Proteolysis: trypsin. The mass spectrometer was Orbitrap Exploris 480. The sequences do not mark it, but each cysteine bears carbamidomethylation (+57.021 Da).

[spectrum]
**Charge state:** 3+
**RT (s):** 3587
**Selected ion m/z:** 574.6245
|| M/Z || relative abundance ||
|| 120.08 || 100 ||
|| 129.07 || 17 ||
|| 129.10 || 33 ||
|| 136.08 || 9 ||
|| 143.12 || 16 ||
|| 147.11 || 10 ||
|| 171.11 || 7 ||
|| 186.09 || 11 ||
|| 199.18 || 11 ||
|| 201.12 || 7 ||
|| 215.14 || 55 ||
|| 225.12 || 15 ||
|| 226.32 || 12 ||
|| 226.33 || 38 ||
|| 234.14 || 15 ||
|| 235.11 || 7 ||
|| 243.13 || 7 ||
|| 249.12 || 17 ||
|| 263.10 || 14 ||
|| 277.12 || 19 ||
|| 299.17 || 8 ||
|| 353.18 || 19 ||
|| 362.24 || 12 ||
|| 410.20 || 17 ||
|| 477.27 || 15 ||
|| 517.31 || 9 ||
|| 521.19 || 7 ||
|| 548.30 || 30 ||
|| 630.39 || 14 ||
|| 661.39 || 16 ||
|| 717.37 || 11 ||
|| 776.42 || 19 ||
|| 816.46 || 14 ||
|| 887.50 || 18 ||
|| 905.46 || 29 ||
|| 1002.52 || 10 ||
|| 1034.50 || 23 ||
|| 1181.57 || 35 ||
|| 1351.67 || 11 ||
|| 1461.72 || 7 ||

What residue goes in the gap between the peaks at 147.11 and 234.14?
The gap comes to 87.03. The residue that fits is serine (S), residue mass 87.03.

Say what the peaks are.
147.11 [y1]; 234.14 [y2]; 362.24 [y3]; 477.27 [y4]; 548.30 [y5]; 661.39 [y6]; 776.42 [y7]; 905.46 [y8]; 1034.50 [y9]; 1181.57 [y10]; 1351.67 [y12]; 243.13 [b2]; 129.10 [y1-H2O]; 1461.72 [y13-H2O]; 225.12 [b2-H2O]; 353.18 [b3-H2O]; 410.20 [b4-H2O]; 215.14 [a2]; 143.12 [internal-GL-CO]; 171.11 [internal-GL]; 186.09 [internal-QG]; 249.12 [internal-FE-CO]; 277.12 [internal-FE]; 299.17 [internal-IQG]; 521.19 [internal-FEED]; 120.08 [imm F]

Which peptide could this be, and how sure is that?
{"EIQGLFEEDIADKSK": "confident"}
Another precursor seems to contribute: FDAGELITQR, 2+, precursor 575.30. Ions: 263.10 [b2]; 517.31 [y4]; 630.39 [y5]; 816.46 [y7]; 1002.52 [y9]